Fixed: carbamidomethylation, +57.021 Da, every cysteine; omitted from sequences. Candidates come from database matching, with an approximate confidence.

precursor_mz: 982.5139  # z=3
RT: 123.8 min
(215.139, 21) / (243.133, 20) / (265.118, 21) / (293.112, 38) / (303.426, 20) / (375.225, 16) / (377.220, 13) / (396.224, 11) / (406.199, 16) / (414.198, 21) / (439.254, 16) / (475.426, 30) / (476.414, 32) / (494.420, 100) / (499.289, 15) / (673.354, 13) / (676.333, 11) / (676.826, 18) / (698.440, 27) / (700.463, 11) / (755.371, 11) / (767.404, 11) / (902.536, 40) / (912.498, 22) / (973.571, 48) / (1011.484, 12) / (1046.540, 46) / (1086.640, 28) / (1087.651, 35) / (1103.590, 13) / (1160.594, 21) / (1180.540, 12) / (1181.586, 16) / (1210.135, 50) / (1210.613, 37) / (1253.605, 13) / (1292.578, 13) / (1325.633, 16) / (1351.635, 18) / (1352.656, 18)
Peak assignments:
377.220	y3 +MVK
1210.613	y10
1325.633	y11 +D
755.371	y13^2 +AL
1046.540	y19^2
1160.594	y21^2 +DL
1210.135	y22^2 +V
243.133	b2 +LE
414.198	b4 +NG
215.139	a2
Call: LENGIVDLPATLAEALDEFKSNEVMVK [probable, 90%]
PTMs: none; Precursor error: +3.2 ppm; Cleavages seen: 9 of 26; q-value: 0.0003; From protein: Glutamine synthetase (BATR1942_06540, A0ABM5LWZ5); Protein positions: 381-407; Protein's organism: Bacillus atrophaeus
Likely co-fragmented peptide: EYIPAVQAGLEDALDNGVIAGFPLIDIK (3+, m/z 981.19): b2 293.112, y3 375.225, b3 406.199, b6 673.354, y6 698.440, y8 902.536, y9 973.571

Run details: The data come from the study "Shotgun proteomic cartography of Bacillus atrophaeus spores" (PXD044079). Derived from Bacillus atrophaeus ATCC 9372. Sample details: strain: ATCC 9372; material: spores; extract: SDS-PAGE single band, trypsin digest. Digestion of the proteins employed trypsin. Which instrument? Q Exactive HF.